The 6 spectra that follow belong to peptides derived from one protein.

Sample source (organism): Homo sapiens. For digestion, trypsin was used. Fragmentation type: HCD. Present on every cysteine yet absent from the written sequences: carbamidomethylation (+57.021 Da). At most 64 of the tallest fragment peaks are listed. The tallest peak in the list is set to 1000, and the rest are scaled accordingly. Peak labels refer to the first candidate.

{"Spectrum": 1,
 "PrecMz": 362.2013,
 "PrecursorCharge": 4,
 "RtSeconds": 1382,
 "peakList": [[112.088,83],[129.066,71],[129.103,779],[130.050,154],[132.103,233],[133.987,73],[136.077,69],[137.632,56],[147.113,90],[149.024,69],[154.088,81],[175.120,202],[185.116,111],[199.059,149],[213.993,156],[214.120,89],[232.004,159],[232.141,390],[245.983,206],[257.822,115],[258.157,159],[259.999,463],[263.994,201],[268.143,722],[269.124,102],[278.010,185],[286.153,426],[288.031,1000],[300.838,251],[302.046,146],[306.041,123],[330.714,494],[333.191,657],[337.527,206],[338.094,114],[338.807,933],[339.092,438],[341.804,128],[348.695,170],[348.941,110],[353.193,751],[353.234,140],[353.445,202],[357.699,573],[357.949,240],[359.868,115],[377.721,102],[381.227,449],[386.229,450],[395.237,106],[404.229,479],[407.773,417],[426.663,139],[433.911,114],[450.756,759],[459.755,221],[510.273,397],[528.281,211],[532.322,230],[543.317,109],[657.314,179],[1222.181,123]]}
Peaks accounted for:
Imm-R-NH3	112.09
y1	175.12
y2	232.14
a2	258.16
b2-H2O	268.14
b2-NH3	269.12
b2	286.15
y6++	330.71
y3	333.19
prec-H2O++++	357.70
prec-NH3++++	357.95
b3-H2O	381.23
y7-H2O++	386.23
y7++	395.24
y4	404.23
y8-H2O++	450.76
y8++	459.76
b4-H2O	510.27
b4	528.28
y5	532.32
b5	657.31
ID: ERLEEEKKATGR
Confidence in the match: 0.99

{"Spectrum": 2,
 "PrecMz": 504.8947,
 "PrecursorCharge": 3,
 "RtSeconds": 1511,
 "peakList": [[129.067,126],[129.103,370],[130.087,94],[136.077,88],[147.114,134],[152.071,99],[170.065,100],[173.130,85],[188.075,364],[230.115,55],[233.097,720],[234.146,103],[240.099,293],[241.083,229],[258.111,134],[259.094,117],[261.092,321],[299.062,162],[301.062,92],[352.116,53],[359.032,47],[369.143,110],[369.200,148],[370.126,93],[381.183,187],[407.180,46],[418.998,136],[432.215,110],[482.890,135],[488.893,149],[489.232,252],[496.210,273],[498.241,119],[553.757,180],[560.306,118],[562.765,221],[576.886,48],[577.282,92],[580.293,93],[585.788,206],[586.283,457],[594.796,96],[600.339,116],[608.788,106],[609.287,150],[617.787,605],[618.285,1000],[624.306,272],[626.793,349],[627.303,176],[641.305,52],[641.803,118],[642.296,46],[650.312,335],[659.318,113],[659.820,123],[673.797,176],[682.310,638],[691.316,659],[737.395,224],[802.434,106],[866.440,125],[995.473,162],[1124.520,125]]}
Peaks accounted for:
y1-H2O	129.10
y1-NH3	130.09
y1	147.11
int(EQ-CO)	230.12
a2	233.10
y2	234.15
y4-NH3++	240.10
int(EE-H2O)	241.08
int(EQ)	258.11
int(EE)	259.09
b2	261.09
y6++	369.20
y3	381.18
y4-CH4SO	432.22
y8-H2O++	489.23
y4	496.21
y8++	498.24
y9-H2O++	553.76
y5-CH4SO	560.31
y9++	562.77
y10-CH4SO++	594.80
y10-H2O++	617.79
y10-NH3++	618.29
y5	624.31
y10++	626.79
y11-CH4SO++	659.32
y11-CH4SO++ isotope	659.82
y11-H2O++	682.31
y11++	691.32
y6	737.40
y7-CH4SO	802.43
y7	866.44
y8	995.47
y9	1124.52
ID: MEQEEELKDM[Oxidation]SK
Confidence in the match: 0.99

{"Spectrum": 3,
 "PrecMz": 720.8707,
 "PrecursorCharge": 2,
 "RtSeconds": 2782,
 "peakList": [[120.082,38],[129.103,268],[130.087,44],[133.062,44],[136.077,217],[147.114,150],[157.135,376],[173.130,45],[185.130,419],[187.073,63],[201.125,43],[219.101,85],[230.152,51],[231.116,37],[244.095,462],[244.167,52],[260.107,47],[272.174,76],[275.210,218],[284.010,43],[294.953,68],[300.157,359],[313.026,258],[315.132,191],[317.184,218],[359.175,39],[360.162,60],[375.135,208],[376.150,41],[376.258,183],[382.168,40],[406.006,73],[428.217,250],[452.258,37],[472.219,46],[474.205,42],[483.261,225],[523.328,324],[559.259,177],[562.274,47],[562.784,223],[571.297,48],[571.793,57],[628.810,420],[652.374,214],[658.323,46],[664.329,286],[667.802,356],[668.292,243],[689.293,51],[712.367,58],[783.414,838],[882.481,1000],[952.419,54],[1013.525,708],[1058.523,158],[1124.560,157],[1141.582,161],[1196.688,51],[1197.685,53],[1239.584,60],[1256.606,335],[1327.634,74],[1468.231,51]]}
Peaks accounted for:
Imm-F	120.08
y1-H2O	129.10
y1-NH3	130.09
y1	147.11
a2	157.14
b2	185.13
int(AD)	187.07
int(TK)	230.15
int(MV)	231.12
int(DQ)	244.10
int(QM)	260.11
y2	275.21
b3	300.16
int(ADQ)	315.13
int(QMV)	359.18
int(VME)	360.16
int(DQM)	375.14
y3	376.26
b4	428.22
int(DQMV)	474.21
y4	523.33
b5	559.26
y9-NH3++	562.78
y9++	571.30
y10++	628.81
y5	652.37
b6	658.32
y11++	664.33
y6	783.41
y7	882.48
y8	1013.53
y9-NH3	1124.56
y9	1141.58
y10-NH3	1239.58
y10	1256.61
ID: LADQMVMEFTKK
Confidence in the match: 0.99

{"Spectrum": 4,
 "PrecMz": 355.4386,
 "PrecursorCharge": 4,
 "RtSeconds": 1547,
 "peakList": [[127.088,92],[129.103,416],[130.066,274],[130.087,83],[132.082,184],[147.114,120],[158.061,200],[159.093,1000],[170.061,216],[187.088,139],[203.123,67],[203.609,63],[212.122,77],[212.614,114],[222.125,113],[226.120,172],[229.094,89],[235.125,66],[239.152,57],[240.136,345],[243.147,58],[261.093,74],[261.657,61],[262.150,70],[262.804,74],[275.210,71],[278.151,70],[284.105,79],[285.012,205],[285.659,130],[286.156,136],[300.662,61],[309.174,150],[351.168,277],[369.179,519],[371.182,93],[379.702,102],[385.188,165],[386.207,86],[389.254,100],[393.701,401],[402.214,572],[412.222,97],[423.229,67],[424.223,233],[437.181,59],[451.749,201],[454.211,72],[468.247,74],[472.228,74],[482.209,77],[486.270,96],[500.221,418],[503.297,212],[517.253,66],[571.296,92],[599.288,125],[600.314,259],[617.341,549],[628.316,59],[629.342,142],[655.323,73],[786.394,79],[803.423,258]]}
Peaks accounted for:
y1-H2O	129.10
y1-NH3	130.09
y1	147.11
Imm-W	159.09
int(NN)	229.09
b2-H2O	239.15
b2-NH3	240.14
int(NK)	243.15
int(EM)	261.09
y2	275.21
int(VW)	286.16
y5-NH3++	300.66
y5++	309.17
b3-NH3	369.18
b3	386.21
y3	389.25
y6-NH3++	393.70
y6++	402.21
y7++	451.75
y4-NH3	486.27
b4-NH3	500.22
y4	503.30
b4	517.25
b5-NH3	599.29
y5-NH3	600.31
y5	617.34
y6-NH3	786.39
y6	803.42
ID: QKEMVWNNNKK
Confidence in the match: 0.99

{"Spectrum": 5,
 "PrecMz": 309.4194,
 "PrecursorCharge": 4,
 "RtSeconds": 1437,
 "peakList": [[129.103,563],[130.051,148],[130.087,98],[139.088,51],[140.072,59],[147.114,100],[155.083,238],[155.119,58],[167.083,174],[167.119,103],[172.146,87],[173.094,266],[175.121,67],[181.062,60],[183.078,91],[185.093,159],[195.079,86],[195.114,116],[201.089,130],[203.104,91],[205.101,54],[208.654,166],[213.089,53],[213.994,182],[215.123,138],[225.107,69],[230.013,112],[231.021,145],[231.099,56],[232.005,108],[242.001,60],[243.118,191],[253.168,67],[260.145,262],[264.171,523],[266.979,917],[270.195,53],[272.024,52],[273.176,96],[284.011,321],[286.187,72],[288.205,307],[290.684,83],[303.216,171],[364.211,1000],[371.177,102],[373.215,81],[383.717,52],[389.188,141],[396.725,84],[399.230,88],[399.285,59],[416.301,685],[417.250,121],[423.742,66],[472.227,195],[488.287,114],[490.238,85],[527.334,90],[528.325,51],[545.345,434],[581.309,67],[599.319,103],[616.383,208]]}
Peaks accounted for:
y1-H2O	129.10
y1-NH3	130.09
y1	147.11
int(EA-CO)	173.09
int(EA-H2O)	183.08
int(EA)	201.09
int(ET-CO)	203.10
y3++	208.65
int(ET-H2O)	213.09
int(ET)	231.10
b2-NH3	243.12
b2	260.15
y4-H2O++	264.17
int(LR)	270.20
y4++	273.18
y2-NH3	286.19
y2	303.22
y6-H2O++	364.21
b3-H2O	371.18
y6++	373.22
b3	389.19
y3	416.30
y7++	423.74
b4-H2O	472.23
b4	490.24
y4-H2O	527.33
y4	545.35
y5	616.38
ID: KMETEAELRK
Confidence in the match: 0.99

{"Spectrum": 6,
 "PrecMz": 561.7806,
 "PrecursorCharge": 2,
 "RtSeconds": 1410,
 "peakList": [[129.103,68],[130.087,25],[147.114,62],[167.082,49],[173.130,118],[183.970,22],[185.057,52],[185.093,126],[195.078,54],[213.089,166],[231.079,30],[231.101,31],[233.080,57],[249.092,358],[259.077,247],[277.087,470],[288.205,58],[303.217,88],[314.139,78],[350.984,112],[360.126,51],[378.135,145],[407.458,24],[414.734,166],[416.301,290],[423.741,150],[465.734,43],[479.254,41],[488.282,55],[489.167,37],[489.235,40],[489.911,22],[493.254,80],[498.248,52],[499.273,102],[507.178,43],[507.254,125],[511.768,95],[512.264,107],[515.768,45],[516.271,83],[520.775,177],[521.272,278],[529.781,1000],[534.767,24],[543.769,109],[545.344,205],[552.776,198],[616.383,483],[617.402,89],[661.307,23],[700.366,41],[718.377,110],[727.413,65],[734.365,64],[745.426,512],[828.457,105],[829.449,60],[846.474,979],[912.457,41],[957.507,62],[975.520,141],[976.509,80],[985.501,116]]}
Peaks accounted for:
y1-H2O	129.10
y1-NH3	130.09
y1	147.11
b2-CH4SO	213.09
int(ET)	231.10
a2	249.09
b2-H2O	259.08
b2	277.09
y2	303.22
b3-CH4SO	314.14
b3-H2O	360.13
b3	378.14
y7-H2O++	414.73
y3	416.30
y7++	423.74
y8-H2O++	479.25
b4-H2O	489.17
b4	507.18
prec-CH4SO++	529.78
y4	545.34
prec-H2O++	552.78
y5	616.38
y6-H2O	727.41
y6	745.43
y7-H2O	828.46
y7-NH3	829.45
y7	846.47
y8-H2O	957.51
y8	975.52
ID: M[Oxidation]ETEAELRK
Confidence in the match: 0.99

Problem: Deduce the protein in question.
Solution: Cilia- and flagella-associated protein 45 (CFAP45, Q9UL16).

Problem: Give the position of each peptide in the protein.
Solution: QKEMVWNNNKK (151-161), MEQEEELKDMSK (185-196), LADQMVMEFTKK (335-346), KMETEAELRK (413-422), METEAELRK (414-422), ERLEEEKKATGR (460-471).

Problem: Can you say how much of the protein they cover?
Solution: 57 of its 551 residues (10%).